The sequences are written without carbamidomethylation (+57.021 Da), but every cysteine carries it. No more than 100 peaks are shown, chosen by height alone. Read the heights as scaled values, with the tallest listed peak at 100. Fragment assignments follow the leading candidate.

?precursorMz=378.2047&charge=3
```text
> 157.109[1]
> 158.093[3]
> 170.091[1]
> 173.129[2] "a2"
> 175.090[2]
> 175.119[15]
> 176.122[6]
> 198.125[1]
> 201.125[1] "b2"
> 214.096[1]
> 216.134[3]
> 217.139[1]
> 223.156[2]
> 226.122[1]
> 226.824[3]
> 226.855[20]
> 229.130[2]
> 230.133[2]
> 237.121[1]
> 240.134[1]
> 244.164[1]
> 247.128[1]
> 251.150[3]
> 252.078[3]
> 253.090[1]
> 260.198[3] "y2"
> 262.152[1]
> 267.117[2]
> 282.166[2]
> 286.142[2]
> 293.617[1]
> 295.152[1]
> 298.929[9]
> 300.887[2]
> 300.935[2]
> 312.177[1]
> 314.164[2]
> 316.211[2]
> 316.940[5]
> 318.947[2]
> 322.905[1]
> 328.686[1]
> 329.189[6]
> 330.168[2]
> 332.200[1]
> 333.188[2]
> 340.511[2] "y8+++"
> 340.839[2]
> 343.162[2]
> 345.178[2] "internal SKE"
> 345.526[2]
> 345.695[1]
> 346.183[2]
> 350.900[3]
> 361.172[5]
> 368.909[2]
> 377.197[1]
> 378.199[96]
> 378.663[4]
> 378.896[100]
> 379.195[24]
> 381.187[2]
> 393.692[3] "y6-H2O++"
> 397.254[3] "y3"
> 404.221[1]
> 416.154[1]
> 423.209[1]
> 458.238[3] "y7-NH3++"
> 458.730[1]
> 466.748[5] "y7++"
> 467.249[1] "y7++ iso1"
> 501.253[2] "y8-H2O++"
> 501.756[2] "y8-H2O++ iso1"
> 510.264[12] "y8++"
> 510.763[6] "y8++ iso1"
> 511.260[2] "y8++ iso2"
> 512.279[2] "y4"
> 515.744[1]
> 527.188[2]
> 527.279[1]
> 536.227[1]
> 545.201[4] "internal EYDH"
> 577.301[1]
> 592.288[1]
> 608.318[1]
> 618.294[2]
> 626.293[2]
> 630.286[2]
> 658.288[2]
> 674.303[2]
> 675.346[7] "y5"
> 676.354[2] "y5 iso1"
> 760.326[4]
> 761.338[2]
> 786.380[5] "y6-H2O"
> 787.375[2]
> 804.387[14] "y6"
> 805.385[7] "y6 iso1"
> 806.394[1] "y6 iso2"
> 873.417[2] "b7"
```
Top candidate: LSKEYDHIK, 99%
Mods: none; Monoisotopic mass: 1131.5924 Da; Error: -0.1 ppm; Bonds covered: 7 of 8; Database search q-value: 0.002; Source protein: Inorganic pyrophosphatase (ppa, P0A7B0); Location: 114-122; Neutral mass: 1131.592 Da

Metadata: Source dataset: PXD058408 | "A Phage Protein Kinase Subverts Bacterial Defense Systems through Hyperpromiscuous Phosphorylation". The sample was prepared from Escherichia coli. Sample details: material: cells. The proteins had been digested by trypsin. Method used for fragmentation: HCD.